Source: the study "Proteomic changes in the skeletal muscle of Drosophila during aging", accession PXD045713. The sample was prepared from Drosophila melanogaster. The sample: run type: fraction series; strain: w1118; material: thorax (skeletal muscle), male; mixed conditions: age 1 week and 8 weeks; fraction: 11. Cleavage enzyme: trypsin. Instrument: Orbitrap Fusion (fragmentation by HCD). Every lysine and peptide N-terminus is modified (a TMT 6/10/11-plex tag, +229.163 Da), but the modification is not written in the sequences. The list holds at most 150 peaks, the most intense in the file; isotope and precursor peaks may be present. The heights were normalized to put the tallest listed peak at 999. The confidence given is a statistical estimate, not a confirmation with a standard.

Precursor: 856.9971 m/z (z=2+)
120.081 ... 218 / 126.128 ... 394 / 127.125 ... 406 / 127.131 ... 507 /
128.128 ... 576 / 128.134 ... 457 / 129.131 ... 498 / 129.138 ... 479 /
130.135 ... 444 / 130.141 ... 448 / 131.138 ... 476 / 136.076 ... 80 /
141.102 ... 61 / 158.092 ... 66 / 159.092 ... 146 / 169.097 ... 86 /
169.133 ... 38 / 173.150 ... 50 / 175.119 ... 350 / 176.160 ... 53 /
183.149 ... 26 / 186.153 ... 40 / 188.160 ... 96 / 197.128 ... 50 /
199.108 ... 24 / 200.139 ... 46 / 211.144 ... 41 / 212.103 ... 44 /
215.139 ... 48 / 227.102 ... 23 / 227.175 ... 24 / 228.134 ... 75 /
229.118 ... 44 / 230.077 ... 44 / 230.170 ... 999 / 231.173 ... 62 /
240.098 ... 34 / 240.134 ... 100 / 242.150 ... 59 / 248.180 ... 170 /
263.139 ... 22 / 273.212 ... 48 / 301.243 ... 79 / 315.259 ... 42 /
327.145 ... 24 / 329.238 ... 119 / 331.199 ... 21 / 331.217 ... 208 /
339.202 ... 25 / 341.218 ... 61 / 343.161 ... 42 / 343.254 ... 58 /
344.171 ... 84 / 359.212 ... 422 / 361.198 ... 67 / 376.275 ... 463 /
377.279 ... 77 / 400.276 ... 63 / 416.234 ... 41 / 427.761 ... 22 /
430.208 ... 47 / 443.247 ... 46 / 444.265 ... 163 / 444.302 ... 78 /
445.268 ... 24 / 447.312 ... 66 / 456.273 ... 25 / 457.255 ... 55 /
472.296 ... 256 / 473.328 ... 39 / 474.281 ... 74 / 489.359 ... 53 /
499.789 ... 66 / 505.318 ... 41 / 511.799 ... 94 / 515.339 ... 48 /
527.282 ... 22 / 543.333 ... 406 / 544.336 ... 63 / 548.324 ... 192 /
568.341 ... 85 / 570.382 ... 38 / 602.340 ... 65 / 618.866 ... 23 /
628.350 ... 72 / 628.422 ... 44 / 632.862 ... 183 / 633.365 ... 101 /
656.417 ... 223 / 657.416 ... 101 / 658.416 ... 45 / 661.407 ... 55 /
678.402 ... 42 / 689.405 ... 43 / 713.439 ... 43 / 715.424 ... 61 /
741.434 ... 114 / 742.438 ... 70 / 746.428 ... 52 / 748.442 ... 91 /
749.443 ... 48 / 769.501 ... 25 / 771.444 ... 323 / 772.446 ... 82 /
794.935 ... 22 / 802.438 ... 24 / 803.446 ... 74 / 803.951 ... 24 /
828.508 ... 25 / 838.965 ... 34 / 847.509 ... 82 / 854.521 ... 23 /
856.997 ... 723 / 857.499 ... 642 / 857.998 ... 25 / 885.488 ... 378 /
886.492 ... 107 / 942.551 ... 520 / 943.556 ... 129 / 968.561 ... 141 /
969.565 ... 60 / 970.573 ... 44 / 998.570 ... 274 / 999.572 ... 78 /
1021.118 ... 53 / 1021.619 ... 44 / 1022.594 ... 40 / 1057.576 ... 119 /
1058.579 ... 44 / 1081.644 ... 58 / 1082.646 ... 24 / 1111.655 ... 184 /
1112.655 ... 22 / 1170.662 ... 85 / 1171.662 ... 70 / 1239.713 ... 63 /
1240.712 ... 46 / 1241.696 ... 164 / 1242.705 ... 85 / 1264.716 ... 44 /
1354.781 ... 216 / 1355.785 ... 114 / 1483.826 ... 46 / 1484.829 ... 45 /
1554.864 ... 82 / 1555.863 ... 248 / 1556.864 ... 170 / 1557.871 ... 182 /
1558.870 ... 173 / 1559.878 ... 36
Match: ELALDNLLQLWR
Reliability: secure, 99%
Error: -1.6 ppm; Precursor neutral mass: 1711.980 Da; Order not shown by the fragments: none
Peak assignments: 126.13 -> reporter ion; 127.13 -> reporter ion; 127.13 -> reporter ion; 128.13 -> reporter ion; 128.13 -> reporter ion; 129.13 -> reporter ion; 129.14 -> reporter ion; 130.14 -> reporter ion; 130.14 -> reporter ion; 131.14 -> reporter ion; 158.09 -> y1-NH3; 159.09 -> Imm-W; 175.12 -> y1; 200.14 -> int NL-CO; 227.18 -> int LL; 228.13 -> int NL; 229.12 -> int LD; 230.08 -> int DN; 230.17 -> intact tag; 231.17 -> intact tag+i; 242.15 -> int LQ; 331.22 -> a1; 341.22 -> int NLL; 343.16 -> int LDN; 344.17 -> y2-NH3; 359.21 -> b1; 361.20 -> y2; 444.30 -> a2; 456.27 -> y3-H2O; 457.26 -> y3-NH3; 472.30 -> b2; 474.28 -> y3; 515.34 -> a3; 543.33 -> b3; 544.34 -> b3+i; 602.34 -> y4; 628.42 -> a4; 656.42 -> b4; 657.42 -> b4+i; 658.42 -> b4+2i; 715.42 -> y5; 771.44 -> b5; 772.45 -> b5+i; 828.51 -> y6; 857.00 -> parent²⁺; 857.50 -> parent²⁺+i; 858.00 -> parent²⁺+2i; 885.49 -> b6; 886.49 -> b6+i; 942.55 -> y7; 943.56 -> y7+i; 970.57 -> a7; 998.57 -> b7; 999.57 -> b7+i; 1057.58 -> y8; 1058.58 -> y8+i; 1111.66 -> b8; 1112.66 -> b8+i; 1170.66 -> y9; 1171.66 -> y9+i; 1239.71 -> b9; 1240.71 -> b9+i; 1241.70 -> y10; 1242.71 -> y10+i; 1354.78 -> y11; 1355.79 -> y11+i